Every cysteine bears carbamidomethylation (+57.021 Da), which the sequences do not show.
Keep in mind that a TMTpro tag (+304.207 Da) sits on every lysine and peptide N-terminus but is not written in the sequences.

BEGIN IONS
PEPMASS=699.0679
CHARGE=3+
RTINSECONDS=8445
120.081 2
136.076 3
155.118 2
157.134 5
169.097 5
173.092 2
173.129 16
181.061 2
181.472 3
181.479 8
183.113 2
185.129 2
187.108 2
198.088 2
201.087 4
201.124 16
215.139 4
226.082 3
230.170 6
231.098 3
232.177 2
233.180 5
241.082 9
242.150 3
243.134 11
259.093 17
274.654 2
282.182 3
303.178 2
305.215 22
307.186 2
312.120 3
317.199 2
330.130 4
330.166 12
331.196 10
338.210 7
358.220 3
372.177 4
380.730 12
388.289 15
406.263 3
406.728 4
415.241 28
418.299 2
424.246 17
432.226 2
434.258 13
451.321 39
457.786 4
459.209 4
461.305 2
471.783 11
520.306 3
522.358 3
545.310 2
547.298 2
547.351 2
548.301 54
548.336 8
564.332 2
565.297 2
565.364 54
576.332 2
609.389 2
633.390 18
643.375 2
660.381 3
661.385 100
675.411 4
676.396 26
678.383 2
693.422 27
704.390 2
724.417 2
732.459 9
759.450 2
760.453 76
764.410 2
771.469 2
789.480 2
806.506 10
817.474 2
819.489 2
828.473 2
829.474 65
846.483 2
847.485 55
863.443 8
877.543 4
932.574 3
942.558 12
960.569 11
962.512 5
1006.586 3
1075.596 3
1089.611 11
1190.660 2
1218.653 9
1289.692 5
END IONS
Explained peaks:
451.321 y1+ +K
565.364 y2+ +N
693.422 y3+ +Q
806.506 y4+ +L
877.543 y5+ +A
1006.586 y6+ +E
434.258 b1+ +E
548.301 b2+ +N
661.385 b3+ +L
760.453 b4+ +V
847.485 b5+ +S
960.569 b6+ +L
1089.611 b7+ +E
1218.653 b8+ +E
1289.692 b9+ +A
547.351 y2-H2O+
548.336 y2-NH3+
675.411 y3-H2O+
676.396 y3-NH3+
789.480 y4-NH3+
643.375 b3-H2O+
829.474 b5-H2O+
942.558 b6-H2O+
406.263 a1+
520.306 a2+
633.390 a3+
732.459 a4+
819.489 a5+
932.574 a6+
1190.660 a8+
157.134 int. AL-CO
169.097 int. VS-H2O
173.092 int. EA-CO
173.129 int. SL-CO
183.113 int. SL-H2O
185.129 int. AL
187.108 int. VS
201.087 int. EA
201.124 int. SL
215.139 int. LE-CO
231.098 int. EE-CO
241.082 int. EE-H2O
242.150 int. LQ
243.134 int. LE
259.093 int. EE
312.120 int. EEA-H2O
330.130 int. EEA
330.166 int. SLE
372.177 int. LEE
459.209 int. SLEE
305.215 cleaved tag
Top hit: ENLVSLEEALQNK
Conf.: 99%
Modified residues: only the fixed ones | Elemental formula: C79[13C]14H157N19[15N]4O30 | Precursor mass error: +0.0 ppm | Share of listed intensity explained: 79% | Protein: RB1-inducible coiled-coil protein 1 (Rb1cc1, Q9ESK9) | Protein's organism: Mus musculus | Residues the ladder does not order: none

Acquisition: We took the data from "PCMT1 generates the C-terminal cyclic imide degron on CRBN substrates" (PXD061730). Organisms in this study: Homo sapiens and Mus musculus. Conditions of this sample: run type: fraction series; material: hippocampus; tmt channels: wild type and Crbn knockout mice (4 each); fraction: 7. Protease used: trypsin. Fragmentation: HCD; instrument: Orbitrap Eclipse.